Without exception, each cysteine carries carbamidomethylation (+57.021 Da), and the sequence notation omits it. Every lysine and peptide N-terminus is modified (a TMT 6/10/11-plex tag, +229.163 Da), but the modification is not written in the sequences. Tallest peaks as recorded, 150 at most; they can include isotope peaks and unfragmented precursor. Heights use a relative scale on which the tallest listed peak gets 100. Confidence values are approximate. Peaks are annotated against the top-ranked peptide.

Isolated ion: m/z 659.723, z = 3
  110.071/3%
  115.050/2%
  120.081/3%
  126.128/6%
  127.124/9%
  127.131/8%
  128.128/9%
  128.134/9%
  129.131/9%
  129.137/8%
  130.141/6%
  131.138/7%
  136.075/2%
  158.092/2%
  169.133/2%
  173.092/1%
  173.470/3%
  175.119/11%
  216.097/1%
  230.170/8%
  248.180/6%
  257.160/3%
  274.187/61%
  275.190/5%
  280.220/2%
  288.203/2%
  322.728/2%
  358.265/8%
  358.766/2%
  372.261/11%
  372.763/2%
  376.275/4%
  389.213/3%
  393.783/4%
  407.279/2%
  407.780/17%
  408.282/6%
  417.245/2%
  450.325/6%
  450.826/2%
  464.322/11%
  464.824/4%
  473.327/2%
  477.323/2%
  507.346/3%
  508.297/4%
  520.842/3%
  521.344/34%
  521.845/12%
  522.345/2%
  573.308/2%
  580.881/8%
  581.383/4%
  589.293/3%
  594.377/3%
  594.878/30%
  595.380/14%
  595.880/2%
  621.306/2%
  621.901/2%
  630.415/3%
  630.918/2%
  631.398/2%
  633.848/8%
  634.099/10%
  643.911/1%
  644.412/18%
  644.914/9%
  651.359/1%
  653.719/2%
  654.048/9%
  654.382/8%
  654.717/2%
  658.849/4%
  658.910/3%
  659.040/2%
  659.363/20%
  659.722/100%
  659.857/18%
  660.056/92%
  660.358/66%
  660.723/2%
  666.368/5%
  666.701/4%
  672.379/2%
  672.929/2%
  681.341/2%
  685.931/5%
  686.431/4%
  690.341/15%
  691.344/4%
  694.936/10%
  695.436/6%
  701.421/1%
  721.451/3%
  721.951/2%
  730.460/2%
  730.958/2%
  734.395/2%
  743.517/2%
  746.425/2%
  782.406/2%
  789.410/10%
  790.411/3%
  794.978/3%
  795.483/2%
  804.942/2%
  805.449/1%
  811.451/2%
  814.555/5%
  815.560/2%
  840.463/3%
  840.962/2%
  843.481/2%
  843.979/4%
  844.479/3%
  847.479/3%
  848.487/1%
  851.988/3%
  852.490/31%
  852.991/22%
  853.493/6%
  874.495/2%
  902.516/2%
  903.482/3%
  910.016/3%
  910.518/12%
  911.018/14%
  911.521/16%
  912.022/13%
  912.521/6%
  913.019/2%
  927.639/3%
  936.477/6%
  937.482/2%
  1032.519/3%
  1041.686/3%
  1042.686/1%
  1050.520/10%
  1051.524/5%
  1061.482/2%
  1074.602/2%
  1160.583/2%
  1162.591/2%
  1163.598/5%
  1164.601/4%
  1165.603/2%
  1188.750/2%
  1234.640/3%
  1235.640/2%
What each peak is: {"120.081": "immonium F", "126.128": "reporter ion", "127.124": "reporter ion", "127.131": "reporter ion", "128.128": "reporter ion", "128.134": "reporter ion", "129.131": "reporter ion", "129.137": "reporter ion", "130.141": "reporter ion", "131.138": "reporter ion", "158.092": "y1-NH3", "173.092": "internal TA", "175.119": "y1", "230.170": "cleaved tag", "257.160": "y2-NH3", "274.187": "y2", "275.190": "y2 13C", "322.728": "b2 2+", "372.261": "b3 2+", "372.763": "b3 2+ 13C", "389.213": "y3", "407.780": "b4 2+", "408.282": "b4 2+ 13C", "464.322": "b5 2+", "464.824": "b5 2+ 13C", "521.344": "b6 2+", "521.845": "b6 2+ 13C", "522.345": "b6 2+ 13C2", "589.293": "y5", "594.878": "b7 2+", "595.380": "b7 2+ 13C", "595.880": "b7 2+ 13C2", "644.412": "b8 2+", "644.914": "b8 2+ 13C", "653.719": "p-H2O 3+", "654.048": "p-NH3 3+", "654.382": "p-NH3 3+ 13C", "654.717": "p-NH3 3+ 13C2", "659.722": "p 3+", "660.056": "p 3+ 13C", "685.931": "b9-H2O 2+", "686.431": "b9-H2O 2+ 13C", "690.341": "y6", "691.344": "y6 13C", "694.936": "b9 2+", "695.436": "b9 2+ 13C", "721.451": "b10-H2O 2+", "721.951": "b10-H2O 2+ 13C", "730.460": "b10 2+", "730.958": "b10 2+ 13C", "743.517": "b3", "789.410": "y7", "790.411": "y7 13C", "794.978": "b11 2+", "795.483": "b11 2+ 13C", "814.555": "b4", "815.560": "b4 13C", "843.481": "b12-H2O 2+", "843.979": "b12-NH3 2+", "844.479": "b12-NH3 2+ 13C", "852.490": "b12 2+", "852.991": "b12 2+ 13C", "853.493": "b12 2+ 13C2", "927.639": "b5", "936.477": "y8", "937.482": "y8 13C", "1041.686": "b6", "1042.686": "b6 13C", "1050.520": "y9", "1051.524": "y9 13C", "1163.598": "y10", "1164.601": "y10 13C", "1165.603": "y10 13C2", "1188.750": "b7", "1234.640": "y11", "1235.640": "y11 13C"}
Leading candidate: KGVAINFVTAEDVR
Probability correct: 0.99
Formula: C83[13C]8H151N21[15N]2O25; Calculated monoisotopic mass: 1976.1461 Da; Intensity explained: 68%; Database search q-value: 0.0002; Source protein: ATP-dependent RNA helicase eIF4A (CTHT_0067210, G0SGQ7); Residues: 360-373; Species: Chaetomium thermophilum; Residues the ladder does not order: K1-G2

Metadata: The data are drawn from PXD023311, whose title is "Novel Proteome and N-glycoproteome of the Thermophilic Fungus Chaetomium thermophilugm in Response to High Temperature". The sample material stems from Thermochaetoides thermophila. Experimental condition: strain: CGMCC 3.17990; material: mycelium; medium: CCM medium; time: 3 days growth; temperature: 30, 50 and 55 °C mixed in one TMT set; fraction: 15. Digested with trypsin. Note that the data were acquired on Q Exactive Plus with HCD fragmentation.